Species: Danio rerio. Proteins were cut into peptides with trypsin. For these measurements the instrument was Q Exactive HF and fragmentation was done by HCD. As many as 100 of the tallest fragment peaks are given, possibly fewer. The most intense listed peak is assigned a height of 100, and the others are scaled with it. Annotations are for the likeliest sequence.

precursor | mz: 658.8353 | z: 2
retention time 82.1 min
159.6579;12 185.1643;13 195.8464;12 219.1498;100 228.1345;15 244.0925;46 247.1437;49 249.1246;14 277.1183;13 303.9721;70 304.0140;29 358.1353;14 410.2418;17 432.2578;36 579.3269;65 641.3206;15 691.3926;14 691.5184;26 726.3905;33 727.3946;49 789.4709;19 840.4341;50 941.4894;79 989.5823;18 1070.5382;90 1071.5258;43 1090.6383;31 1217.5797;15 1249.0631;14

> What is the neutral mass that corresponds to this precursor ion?
The m/z less the proton mass (1.00728), all multiplied by 2, is 1315.656 Da.

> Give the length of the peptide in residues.
It has 11 residues.

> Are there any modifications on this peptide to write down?
Nope.

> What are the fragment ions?
432.2578  y4
579.3269  y5
726.3905  y6
840.4341  y7
941.4894  y8
1070.5382  y9
1217.5797  y10
247.1437  b2
219.1498  a2
249.1246  internal FE-CO
277.1183  internal FE

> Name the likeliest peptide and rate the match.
{"VFETNFFGTVR": 0.99}

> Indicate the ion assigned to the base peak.
m/z 219.1498, ion a2, the first 2 residues (VF), charge 1+, minus CO.